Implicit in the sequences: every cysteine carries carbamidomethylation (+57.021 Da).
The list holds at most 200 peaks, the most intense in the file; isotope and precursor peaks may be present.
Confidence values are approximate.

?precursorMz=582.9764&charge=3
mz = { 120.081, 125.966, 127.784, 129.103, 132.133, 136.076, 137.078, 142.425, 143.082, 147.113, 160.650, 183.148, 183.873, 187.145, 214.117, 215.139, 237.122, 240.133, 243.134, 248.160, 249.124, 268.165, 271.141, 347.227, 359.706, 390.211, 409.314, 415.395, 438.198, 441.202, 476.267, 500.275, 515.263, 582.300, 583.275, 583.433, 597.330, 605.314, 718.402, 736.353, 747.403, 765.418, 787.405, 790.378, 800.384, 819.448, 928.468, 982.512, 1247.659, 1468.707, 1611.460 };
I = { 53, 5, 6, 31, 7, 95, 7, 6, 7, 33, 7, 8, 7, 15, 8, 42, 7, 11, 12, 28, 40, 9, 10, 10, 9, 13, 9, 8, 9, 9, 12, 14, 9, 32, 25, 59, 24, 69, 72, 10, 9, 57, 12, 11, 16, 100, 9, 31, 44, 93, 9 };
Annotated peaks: 129.103 y1-H2O+, 136.076 immonium Y, 137.078 immonium Y isotope, 147.113 y1+, 215.139 a2+, 243.134 b2+, 248.160 y2+, 347.227 y3+, 359.706 y6++, 476.267 y4+, 500.275 b4+, 515.263 b9++, 597.330 b5+, 605.314 y5+, 718.402 y6+, 747.403 b7-H2O+, 765.418 b7+, 819.448 y7+, 928.468 b8+, 982.512 y8+, 1247.659 y11+
First choice: LEKEPPAYTIEEVTK
Est. probability: 0.99
Elemental formula: C79H127N17O27 | Theoretical neutral mass: 1745.9087 Da | Intensity explained: 58% | Backbone bonds with an ion: 11 of 14 | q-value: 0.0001 | Order not fixed by the main ion series: L1-E2, K3-E4, P6-A7

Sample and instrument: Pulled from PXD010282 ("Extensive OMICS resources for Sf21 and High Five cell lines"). The study covers Spodoptera frugiperda and Trichoplusia ni. The sample: strain: High Five; material: cells; extract: tryptic peptides, high pH reversed-phase prefractionated; method: MaxQuant Andromeda peak list, HCD FTMS. Proteins were digested with trypsin. Fragments with a clear isotope pattern were recalculated as singly charged ions.